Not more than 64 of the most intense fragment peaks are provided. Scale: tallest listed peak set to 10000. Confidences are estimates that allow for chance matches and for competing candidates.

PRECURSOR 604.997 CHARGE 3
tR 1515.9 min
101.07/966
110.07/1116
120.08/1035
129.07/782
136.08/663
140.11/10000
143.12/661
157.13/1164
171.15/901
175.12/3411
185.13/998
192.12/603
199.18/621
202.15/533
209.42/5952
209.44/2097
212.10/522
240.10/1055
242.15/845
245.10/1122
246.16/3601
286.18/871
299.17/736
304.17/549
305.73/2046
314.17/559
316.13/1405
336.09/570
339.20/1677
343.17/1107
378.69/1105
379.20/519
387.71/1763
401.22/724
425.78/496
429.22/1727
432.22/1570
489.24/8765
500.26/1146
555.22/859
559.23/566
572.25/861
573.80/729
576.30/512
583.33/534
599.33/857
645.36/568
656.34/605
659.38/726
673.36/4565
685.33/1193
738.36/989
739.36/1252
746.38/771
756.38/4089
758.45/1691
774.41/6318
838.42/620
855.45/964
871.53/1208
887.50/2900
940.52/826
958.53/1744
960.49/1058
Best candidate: QQPM[+15.9949]ALAVALTK[+56.0262]GGEAR (confidence 0.75); or QQP[+15.9949]MALAVALTK[+56.0262]GGEAR (confidence 0.15)
Same sequence; the site is what is uncertain.
From protein: Lysosomal alpha-glucosidase (GAA, P10253) | Residues: 838-854 | Organism: Homo sapiens | Precursor neutral mass: 1811.969 Da
Peak labels (first sequence): 101.07 (a1), 157.13 (AL-CO internal), 175.12 (y1), 185.13 (AL internal), 240.10 (b2-NH3), 242.15 (K[+56.0262]G internal), 245.10 (PM[+15.9949] internal), 246.16 (y2), 286.18 (TK[+56.0262] internal), 299.17 (K[+56.0262]GG internal), 316.13 (PM[+15.9949]A internal), 379.20 (y7-NH3++), 387.71 (y7++), 429.22 (PM[+15.9949]AL internal), 432.22 (y4), 489.24 (y5), 500.26 (PM[+15.9949]ALA internal), 555.22 (b5-NH3), 572.25 (b5), 599.33 (PM[+15.9949]ALAV internal), 656.34 (y6-NH3), 673.36 (y6), 685.33 (b6), 738.36 (b7-H2O), 756.38 (b7), 774.41 (y7), 838.42 (b8-NH3), 855.45 (b8), 887.50 (y8), 940.52 (y9-H2O), 958.53 (y9)

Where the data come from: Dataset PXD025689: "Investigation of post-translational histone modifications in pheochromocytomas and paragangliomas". The analysed material came from Homo sapiens. FFPE sections laser-microdissected; histones enriched, spiked with heavy super-SILAC histone standard, SDS-PAGE, propionylation, in-gel trypsin digestion, phenyl isocyanate derivatisation; nano-RP C18 50-min gradient on Q Exactive HF, DDA top10 HCD. Conditions of this sample: extract: histone enrichment, propionylation and phenyl isocyanate derivatisation. The protease here was trypsin. Which instrument? Q Exactive HF.